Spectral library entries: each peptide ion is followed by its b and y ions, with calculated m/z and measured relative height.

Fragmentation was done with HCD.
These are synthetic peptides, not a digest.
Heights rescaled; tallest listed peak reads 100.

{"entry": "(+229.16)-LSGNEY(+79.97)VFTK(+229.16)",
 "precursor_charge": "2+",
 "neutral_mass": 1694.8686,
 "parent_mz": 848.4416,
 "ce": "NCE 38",
 "Mz": [343.254,376.276,430.286,477.323,487.308,601.351,624.392,723.460,730.393,966.490,973.423,1072.491,1095.532,1209.575,1219.560,1266.597,1320.607,1353.629],
 "y": [100,96,48,62,20,27,58,24,39,8,20,12,3,3,8,5,3,11],
 "ion": ["b1","y1","b2","y2","b3","b4","y3","y4","b5","y5","b6","b7","y6","y7","b8","y8","b9","y9"]}

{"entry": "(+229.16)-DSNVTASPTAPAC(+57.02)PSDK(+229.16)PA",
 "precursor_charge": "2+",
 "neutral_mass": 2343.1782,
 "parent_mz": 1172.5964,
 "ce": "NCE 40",
 "Mz": [187.108,345.197,432.229,544.366,546.272,645.341,659.393,746.388,817.425,843.477,904.457,1001.510,1003.508,1074.545,1102.558,1171.598,1173.595,1242.635,1440.735],
 "y": [4,38,25,66,100,56,7,57,51,36,42,2,9,6,9,15,7,2,3],
 "ion": ["y2","b1","b2","y3","b3","b4","y4","b5","b6","y6","b7","b8","y7","y8","b9","y9","b10","y10","y12"]}

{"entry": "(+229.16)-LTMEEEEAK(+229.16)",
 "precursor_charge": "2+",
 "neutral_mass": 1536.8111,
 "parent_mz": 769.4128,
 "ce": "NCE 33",
 "Mz": [343.254,376.276,444.302,447.313,575.342,576.355,704.385,705.398,833.428,834.441,962.470,963.483,1091.513,1094.524,1162.550,1195.571],
 "y": [100,66,49,67,20,38,33,40,23,34,18,25,22,15,10,31],
 "ion": ["b1","y1","b2","y2","b3","y3","b4","y4","b5","y5","b6","y6","b7","y7","b8","y8"]}

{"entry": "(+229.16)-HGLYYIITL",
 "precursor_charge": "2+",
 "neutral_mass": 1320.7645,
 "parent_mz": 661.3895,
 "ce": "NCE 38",
 "Mz": [132.102,233.150,346.234,350.703,367.229,424.251,432.234,537.335,700.398,863.461,976.545,1089.629],
 "y": [7,38,1,44,13,12,21,47,100,97,31,3],
 "ion": ["y1","y2","y3","b4++","b1","b2","b5++","b3","b4","b5","b6","b7"]}

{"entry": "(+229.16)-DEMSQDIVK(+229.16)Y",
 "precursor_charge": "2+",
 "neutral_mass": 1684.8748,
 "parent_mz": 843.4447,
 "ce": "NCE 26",
 "Mz": [345.197,474.240,539.339,605.280,638.407,692.312,751.492,752.908,866.518,935.398,994.577,1048.482,1081.609,1147.550,1212.650,1341.692],
 "y": [13,16,25,13,13,6,41,100,10,55,7,20,16,19,13,12],
 "ion": ["b1","b2","y2","b3","y3","b4","y4","b9++","y5","b6","y6","b7","y7","b8","y8","y9"]}

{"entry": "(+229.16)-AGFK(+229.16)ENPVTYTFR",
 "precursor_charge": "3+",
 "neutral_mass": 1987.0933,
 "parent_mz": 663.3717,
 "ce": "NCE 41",
 "Mz": [120.081,175.119,301.207,322.187,358.229,423.235,431.781,496.302,505.297,553.324,586.298,601.850,651.385,687.346,701.908,742.409,783.440,786.414,815.943,833.964,844.454,883.467,907.498,991.598,997.510,1105.641,1126.553,1483.811],
 "y": [21,51,18,10,14,8,19,31,12,100,11,22,25,22,17,5,3,7,2,2,10,42,8,2,20,6,12,1],
 "ion": ["Imm-F","y1","b1","y2","b2","y3","b4++","b5++","b3","b6++","y4","b7++","b8++","y5","b9++","y10++","b10++","y6","y11++","b11++","y12++","y7","b12++","b5","y8","b6","y9","y10"]}

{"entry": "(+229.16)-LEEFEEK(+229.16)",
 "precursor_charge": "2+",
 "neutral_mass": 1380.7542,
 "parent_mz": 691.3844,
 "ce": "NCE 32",
 "Mz": [343.254,376.276,472.297,505.318,601.339,634.361,748.408,781.429,877.450,1006.493,1039.515],
 "y": [57,98,100,68,57,30,26,52,60,58,61],
 "ion": ["b1","y1","b2","y2","b3","y3","b4","y4","b5","b6","y6"]}

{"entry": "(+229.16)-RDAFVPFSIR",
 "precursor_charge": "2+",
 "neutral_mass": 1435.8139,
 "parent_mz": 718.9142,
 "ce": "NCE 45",
 "Mz": [175.119,288.203,359.716,375.235,386.271,409.740,458.266,501.298,522.303,531.800,572.335,575.316,619.356,718.425,719.404,818.472,865.493,915.525,936.530,1051.557,1062.593,1149.625],
 "y": [100,11,3,7,20,23,28,15,4,6,13,1,30,16,45,27,8,2,37,14,4,3],
 "ion": ["y1","y2","y6++","y3","b1","b5++","b6++","b2","y4","b7++","b3","b8++","y5","y6","b4","b5","y7","b6","y8","y9","b7","b8"]}

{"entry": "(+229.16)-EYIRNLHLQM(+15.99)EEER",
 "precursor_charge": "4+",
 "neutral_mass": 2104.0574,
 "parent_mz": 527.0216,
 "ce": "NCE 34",
 "Mz": [175.119,304.162,359.213,385.887,396.234,419.174,423.582,433.204,453.256,466.268,475.716,509.798,515.280,522.276,544.245,558.294,562.247,578.327,634.869,635.360,644.323,698.899,709.282,837.341],
 "y": [12,12,3,9,2,2,4,9,9,19,2,27,5,6,5,3,14,100,24,17,1,8,11,3],
 "ion": ["y1","y2","b1","b7+++","b4++","y6++","b8+++","y3","b5++","b9+++","y7++","b6++","b10+++","b2","y8++","b11+++","y4","b7++","b8++","b3","b13+++","b9++","y5","y6"]}